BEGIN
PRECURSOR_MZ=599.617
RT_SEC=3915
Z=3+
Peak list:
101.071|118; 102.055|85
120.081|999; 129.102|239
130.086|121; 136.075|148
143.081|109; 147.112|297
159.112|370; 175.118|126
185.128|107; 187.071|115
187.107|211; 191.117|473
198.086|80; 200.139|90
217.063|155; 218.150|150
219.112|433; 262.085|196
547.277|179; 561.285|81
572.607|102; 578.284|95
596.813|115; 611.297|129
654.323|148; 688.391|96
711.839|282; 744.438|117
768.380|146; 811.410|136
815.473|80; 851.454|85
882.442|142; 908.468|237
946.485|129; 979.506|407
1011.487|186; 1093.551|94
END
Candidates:
- M[Oxidation]NLDDVFEQKDEVAK (confident)
Matched intensity: 53%
Cleavages seen: 10 of 14
Source protein: Band 7 domain-containing protein (AXG93_2528s1050, A0A176WNL3)
Neutral mass: 1795.829 Da
Ion assignments: {"F immonium": 120.081, "y3²⁺": 159.112, "y1": 147.112, "y12²⁺": 711.839, "y1-H2O": 129.102, "b2": 262.085, "y9²⁺": 547.277, "y2": 218.150, "y11²⁺": 654.323, "y13²⁺": 768.380, "y8": 946.485, "y1-NH3": 130.086, "Q immonium": 101.071, "y10²⁺": 596.813, "p-CH4SO³⁺": 578.284, "y9": 1093.551, "y2-H2O": 200.139, "E immonium": 102.055, "y5": 561.285, "b2-CH4SO": 198.086}
Another precursor seems to contribute: SVEASLYC[Carbamidomethyl]IR [z=2] - y1 175.118, b2 187.107, y4 611.297, y6 811.410, y7 882.442, y8 1011.487

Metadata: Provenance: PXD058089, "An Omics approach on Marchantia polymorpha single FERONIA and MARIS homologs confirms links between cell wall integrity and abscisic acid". The sample material stems from Marchantia polymorpha. Conditions of this sample: run type: fraction series; material: thallus with rhizoids; pooled conditions: Tak-1, Tak-2, Mpfer-1, Mpmri-1; extract: strong cation exchange fractionation; fraction: SCX fraction 6. The digesting enzyme was trypsin. MS/MS on Q Exactive Plus, fragmentation by HCD.